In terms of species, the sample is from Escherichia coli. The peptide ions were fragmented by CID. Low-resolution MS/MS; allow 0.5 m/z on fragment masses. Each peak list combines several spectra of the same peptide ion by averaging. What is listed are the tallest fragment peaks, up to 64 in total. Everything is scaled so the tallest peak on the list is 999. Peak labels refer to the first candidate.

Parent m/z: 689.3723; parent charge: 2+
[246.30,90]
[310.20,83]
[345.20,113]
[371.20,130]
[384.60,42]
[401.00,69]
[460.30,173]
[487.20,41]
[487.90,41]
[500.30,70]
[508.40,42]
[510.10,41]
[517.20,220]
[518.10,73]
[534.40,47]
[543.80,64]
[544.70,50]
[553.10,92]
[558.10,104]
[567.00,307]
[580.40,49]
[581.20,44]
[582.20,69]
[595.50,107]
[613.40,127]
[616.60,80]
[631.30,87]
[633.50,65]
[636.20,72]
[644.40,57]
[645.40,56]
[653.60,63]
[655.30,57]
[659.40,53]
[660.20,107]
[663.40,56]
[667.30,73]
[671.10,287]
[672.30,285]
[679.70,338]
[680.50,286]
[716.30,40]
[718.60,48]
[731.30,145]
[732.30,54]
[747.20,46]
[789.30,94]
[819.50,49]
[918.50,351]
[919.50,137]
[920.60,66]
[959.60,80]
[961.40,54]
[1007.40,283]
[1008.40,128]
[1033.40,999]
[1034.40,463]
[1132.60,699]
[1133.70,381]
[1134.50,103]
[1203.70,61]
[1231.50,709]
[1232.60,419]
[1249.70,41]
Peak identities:
m/z 246.30: y2 +VK
m/z 345.20: y3 +V
m/z 460.30: y4 +D
m/z 660.20: y6 +AE
m/z 747.20: y7 +S
m/z 1007.40: y9 +PY
m/z 371.20: b3 +ITR
m/z 631.30: b5 +PY
m/z 789.30: b7 +SA
m/z 918.50: b8 +E
m/z 1033.40: b9 +D
m/z 517.20: b9²⁺
m/z 1132.60: b10 +V
m/z 567.00: b10²⁺
m/z 1231.50: b11 +V
m/z 616.60: b11²⁺
m/z 613.40: b5-H2O
m/z 919.50: b8 13C
m/z 1008.40: y9 13C
m/z 1034.40: b9 13C
m/z 1133.70: b10 13C
m/z 1232.60: b11 13C
What it could be:
1. ITRPYSAEDVVK, 0.99
Elemental formula: C61H100N16O20
Calculated monoisotopic mass: 1376.7300 Da
Explained intensity: 63%
Cleavages seen: 8 of 11
Protein: Isocitrate lyase (aceA, P0A9G6)
Position in protein: 23-34
Species: Escherichia coli
Stretches of unproven order: I1-R3, P4-Y5